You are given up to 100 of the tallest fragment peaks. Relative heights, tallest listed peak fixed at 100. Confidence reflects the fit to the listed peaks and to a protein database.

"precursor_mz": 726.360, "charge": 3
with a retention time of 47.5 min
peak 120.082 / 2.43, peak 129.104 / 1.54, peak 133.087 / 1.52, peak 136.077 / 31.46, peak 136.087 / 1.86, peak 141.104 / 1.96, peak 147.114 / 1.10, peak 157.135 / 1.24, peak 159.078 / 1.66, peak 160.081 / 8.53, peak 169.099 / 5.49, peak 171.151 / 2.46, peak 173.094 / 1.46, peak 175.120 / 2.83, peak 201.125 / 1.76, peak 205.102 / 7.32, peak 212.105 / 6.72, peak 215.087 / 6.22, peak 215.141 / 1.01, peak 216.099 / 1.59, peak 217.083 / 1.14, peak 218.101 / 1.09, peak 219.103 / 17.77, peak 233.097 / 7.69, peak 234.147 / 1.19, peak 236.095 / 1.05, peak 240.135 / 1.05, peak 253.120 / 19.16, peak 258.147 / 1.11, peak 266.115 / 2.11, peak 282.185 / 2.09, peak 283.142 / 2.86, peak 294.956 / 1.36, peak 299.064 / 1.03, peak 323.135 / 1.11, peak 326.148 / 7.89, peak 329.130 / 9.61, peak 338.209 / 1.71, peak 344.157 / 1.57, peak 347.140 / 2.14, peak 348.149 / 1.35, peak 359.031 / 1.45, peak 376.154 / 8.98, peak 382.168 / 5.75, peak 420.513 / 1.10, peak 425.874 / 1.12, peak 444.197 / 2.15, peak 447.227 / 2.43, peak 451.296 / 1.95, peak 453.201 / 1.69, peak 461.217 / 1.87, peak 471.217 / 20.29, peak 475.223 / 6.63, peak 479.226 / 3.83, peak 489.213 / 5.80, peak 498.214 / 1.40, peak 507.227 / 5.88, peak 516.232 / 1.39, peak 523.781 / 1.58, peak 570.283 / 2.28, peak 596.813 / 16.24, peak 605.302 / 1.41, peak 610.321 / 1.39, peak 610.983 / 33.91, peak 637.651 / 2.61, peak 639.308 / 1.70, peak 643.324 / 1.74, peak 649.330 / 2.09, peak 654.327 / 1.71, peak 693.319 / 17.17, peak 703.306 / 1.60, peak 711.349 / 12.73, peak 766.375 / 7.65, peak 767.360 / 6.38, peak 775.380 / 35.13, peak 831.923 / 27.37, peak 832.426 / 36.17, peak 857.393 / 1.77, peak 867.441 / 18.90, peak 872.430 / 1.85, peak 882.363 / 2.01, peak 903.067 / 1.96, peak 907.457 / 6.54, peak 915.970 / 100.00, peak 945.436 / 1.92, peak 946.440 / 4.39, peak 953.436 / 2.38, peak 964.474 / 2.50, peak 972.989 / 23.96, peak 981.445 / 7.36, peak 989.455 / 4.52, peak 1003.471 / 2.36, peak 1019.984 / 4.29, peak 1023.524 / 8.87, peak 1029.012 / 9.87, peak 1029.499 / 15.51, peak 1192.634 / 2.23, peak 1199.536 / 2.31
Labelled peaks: immonium F = 120.08, immonium Y = 136.08, internal PA-CO = 141.10, internal PA = 169.10, y2-H2O = 201.13, a2 = 205.10, internal NP = 212.11, b2-H2O = 215.09, internal TL = 215.14, internal TN = 216.10, b2 = 233.10, internal PAI = 282.19, internal NPA = 283.14, b3-H2O = 329.13, b3 = 347.14, b4 = 444.20, y9^2+ = 596.81, y15^3+ = 610.98, y10^2+ = 654.33, y11^2+ = 711.35, y12-H2O^2+ = 766.38, y12^2+ = 775.38, y13^2+ = 831.92, y13^2+ 13C = 832.43, y14^2+ = 867.44, y15-NH3^2+ = 907.46, y15^2+ = 915.97, y16-NH3^2+ = 964.47, y16^2+ = 972.99, y17^2+ = 1023.52, y9 = 1192.63
Possible peptides:
* MTNPAIQNDFSYYRRTLS	very high, 99%
PTMs: none | Chemical formula: C95H145N27O30S | Calculated monoisotopic mass: 2176.0371 Da | Intensity explained: 62% | Protein: CYFIP-related Rac1 interactor B (CYRIB, Q9NUQ9) | Residues whose order the peaks leave open: F10-S18

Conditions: The analysed material came from Homo sapiens. Method used for fragmentation: HCD.